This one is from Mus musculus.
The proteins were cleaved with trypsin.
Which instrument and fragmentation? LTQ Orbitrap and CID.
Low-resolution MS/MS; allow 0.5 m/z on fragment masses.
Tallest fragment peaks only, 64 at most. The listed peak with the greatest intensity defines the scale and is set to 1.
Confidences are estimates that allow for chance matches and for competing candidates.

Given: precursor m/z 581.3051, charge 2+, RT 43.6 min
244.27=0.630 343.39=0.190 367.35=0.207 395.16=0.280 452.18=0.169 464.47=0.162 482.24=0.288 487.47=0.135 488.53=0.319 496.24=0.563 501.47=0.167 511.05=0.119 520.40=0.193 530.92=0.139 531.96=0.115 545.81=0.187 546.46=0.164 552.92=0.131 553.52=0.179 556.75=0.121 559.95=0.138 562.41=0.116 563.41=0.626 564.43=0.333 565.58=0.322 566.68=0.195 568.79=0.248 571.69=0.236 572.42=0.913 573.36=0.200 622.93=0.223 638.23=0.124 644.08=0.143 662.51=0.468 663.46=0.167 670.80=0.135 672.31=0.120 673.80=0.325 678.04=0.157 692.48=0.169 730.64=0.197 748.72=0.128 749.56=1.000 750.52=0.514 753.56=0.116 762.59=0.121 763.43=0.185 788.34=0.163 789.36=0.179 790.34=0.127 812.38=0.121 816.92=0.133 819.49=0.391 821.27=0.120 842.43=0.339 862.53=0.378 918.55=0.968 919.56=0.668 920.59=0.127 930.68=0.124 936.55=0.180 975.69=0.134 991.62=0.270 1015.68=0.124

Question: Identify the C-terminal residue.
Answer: That is lysine (K).

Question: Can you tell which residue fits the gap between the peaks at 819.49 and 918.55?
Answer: The separation is 99.06, consistent with valine (V) at residue mass 99.07.

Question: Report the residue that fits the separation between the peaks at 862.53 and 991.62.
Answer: Difference 129.09, in line with glutamate (E) (residue mass 129.04).

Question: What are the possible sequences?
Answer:
#1 AVEVM[+15.9949]C[+57.0215]IVPK - very strong

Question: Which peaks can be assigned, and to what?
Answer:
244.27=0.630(y2) 343.39=0.190(y3) 367.35=0.207(unassigned) 395.16=0.280(unassigned) 452.18=0.169(unassigned) 464.47=0.162(unassigned) 482.24=0.288(unassigned) 487.47=0.135(unassigned) 488.53=0.319(unassigned) 496.24=0.563(y8++) 501.47=0.167(unassigned) 511.05=0.119(unassigned) 520.40=0.193(unassigned) 530.92=0.139(unassigned) 531.96=0.115(unassigned) 545.81=0.187(unassigned) 546.46=0.164(unassigned) 552.92=0.131(unassigned) 553.52=0.179(unassigned) 556.75=0.121(unassigned) 559.95=0.138(unassigned) 562.41=0.116(unassigned) 563.41=0.626(unassigned) 564.43=0.333(unassigned) 565.58=0.322(unassigned) 566.68=0.195(unassigned) 568.79=0.248(unassigned) 571.69=0.236(unassigned) 572.42=0.913(precursor-H2O++) 573.36=0.200(unassigned) 622.93=0.223(unassigned) 638.23=0.124(unassigned) 644.08=0.143(unassigned) 662.51=0.468(unassigned) 663.46=0.167(unassigned) 670.80=0.135(unassigned) 672.31=0.120(unassigned) 673.80=0.325(unassigned) 678.04=0.157(unassigned) 692.48=0.169(unassigned) 730.64=0.197(unassigned) 748.72=0.128(unassigned) 749.56=1.000(unassigned) 750.52=0.514(unassigned) 753.56=0.116(unassigned) 762.59=0.121(unassigned) 763.43=0.185(y6) 788.34=0.163(unassigned) 789.36=0.179(unassigned) 790.34=0.127(unassigned) 812.38=0.121(unassigned) 816.92=0.133(unassigned) 819.49=0.391(b7) 821.27=0.120(unassigned) 842.43=0.339(unassigned) 862.53=0.378(y7) 918.55=0.968(b8) 919.56=0.668(b8 isotope) 920.59=0.127(unassigned) 930.68=0.124(unassigned) 936.55=0.180(unassigned) 975.69=0.134(unassigned) 991.62=0.270(y8) 1015.68=0.124(b9)

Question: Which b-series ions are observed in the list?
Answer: b7, b8 and b9.

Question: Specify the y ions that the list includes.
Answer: y2, y3, y6, y7 and y8.